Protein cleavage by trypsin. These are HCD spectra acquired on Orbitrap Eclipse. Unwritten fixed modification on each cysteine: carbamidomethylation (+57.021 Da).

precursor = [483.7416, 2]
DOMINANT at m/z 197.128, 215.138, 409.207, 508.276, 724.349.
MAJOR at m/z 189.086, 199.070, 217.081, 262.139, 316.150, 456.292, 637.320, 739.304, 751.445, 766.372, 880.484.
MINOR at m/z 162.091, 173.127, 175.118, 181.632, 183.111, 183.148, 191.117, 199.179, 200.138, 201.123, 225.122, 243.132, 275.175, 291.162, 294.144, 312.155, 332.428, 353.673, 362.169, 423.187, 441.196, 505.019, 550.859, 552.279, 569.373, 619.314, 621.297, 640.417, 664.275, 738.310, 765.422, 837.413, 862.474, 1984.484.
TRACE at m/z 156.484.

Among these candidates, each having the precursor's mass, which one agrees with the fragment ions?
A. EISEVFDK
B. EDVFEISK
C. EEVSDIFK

The answer is A.

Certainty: 0.99
Labelled peaks: 724.349 [y6], 215.138 [a2], 409.207 [y3], 508.276 [y4], 262.139 [y2], 217.081 [internal SE], 637.320 [y5], 316.150 [internal SEV], 199.070 [internal SE-H2O], 189.086 [internal SE-CO], 312.155 [b3-H2O], 173.127 [internal IS-CO], 225.122 [b2-H2O], 243.132 [b2], 441.196 [b4-H2O], 362.169 [internal VFD], 201.123 [internal IS], 353.673 [y6-H2O++], 183.111 [internal IS-H2O]